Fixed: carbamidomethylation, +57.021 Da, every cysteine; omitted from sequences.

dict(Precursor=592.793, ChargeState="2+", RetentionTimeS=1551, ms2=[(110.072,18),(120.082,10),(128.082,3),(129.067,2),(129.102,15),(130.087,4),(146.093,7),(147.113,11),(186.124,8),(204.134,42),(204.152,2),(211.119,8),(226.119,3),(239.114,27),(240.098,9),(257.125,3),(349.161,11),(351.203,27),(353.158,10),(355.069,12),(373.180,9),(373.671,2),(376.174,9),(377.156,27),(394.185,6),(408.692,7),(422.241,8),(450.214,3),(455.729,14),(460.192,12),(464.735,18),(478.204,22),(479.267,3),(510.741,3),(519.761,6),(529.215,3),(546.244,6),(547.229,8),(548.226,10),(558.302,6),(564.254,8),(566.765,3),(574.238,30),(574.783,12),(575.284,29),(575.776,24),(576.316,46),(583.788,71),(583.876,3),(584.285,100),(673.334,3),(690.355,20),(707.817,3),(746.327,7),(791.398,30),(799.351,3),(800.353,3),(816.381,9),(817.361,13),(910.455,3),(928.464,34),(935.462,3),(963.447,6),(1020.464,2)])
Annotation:
584.285 parent-17^2+
583.788 parent-18^2+
576.316 y(6)
204.134 y(2)
928.464 y(9)
791.398 y(8)
377.156 b(3)-17
239.114 b(2)-18
351.203 y(3)
478.204 b(4)-17
690.355 y(7)
110.072 H immonium
464.735 y(9)^2+
129.102 y(1)-18
455.729 y(9)-18^2+
817.361 b(8)-17
147.113 y(1)
120.082 F immonium
353.158 internal HTN
376.174 b(3)-18
240.098 b(2)-17
816.381 b(8)-18
186.124 y(2)-18
422.241 y(4)
746.327 b(7)-17
408.692 b(8)-18^2+
963.447 b(9)-18
519.761 y(10)-18^2+
394.185 b(3)
130.087 y(1)-17
910.455 y(9)-18
510.741 b(10)-18^2+
226.119 internal PGA
257.125 b(2)
479.267 y(5)
673.334 y(7)-17
129.067 internal GA
1020.464 b(10)-18
373.671 b(7)-17^2+
Match: QQHTNPGAFGK
Chance of being right: 0.99
Modifications: none
Share of listed intensity explained: 75%
From protein: Nucleoside diphosphate-linked moiety X motif 6 (NUDT6, P53370)
Protein positions: 210-220
Protein's organism: Homo sapiens

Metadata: Taxonomy: Homo sapiens. The enzyme used for digestion was trypsin. Note that fragmentation was by HCD.